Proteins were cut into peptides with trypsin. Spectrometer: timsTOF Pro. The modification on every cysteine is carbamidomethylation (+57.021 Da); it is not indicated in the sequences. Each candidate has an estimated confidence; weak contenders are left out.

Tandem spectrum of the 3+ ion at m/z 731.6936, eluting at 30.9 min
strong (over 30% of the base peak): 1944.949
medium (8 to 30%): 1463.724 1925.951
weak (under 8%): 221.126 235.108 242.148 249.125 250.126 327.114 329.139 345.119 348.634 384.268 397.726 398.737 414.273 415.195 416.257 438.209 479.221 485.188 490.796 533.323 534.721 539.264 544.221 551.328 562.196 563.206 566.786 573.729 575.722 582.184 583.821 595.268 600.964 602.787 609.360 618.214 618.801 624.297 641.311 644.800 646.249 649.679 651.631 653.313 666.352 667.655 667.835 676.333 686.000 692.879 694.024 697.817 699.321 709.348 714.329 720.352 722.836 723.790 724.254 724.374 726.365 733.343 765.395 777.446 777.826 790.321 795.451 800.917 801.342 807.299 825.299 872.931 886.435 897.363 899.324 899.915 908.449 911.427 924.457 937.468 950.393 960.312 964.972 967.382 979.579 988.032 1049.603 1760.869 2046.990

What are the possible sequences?
FTPSCSEYTAAALKDHGPLK - near certain, 99%

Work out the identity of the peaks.
414.27 -> y4 | 551.33 -> y5 | 666.35 -> y6 | 397.73 -> y7 2+ | 1049.60 -> y10 | 692.88 -> y13 2+ | 800.92 -> y15 2+ | 1760.87 -> y16 | 924.46 -> y17 2+ | 1944.95 -> y18 | 249.13 -> b2 | 2046.99 -> b19 | 415.20 -> b4-H2O | 221.13 -> a2 | 438.21 -> int KDHG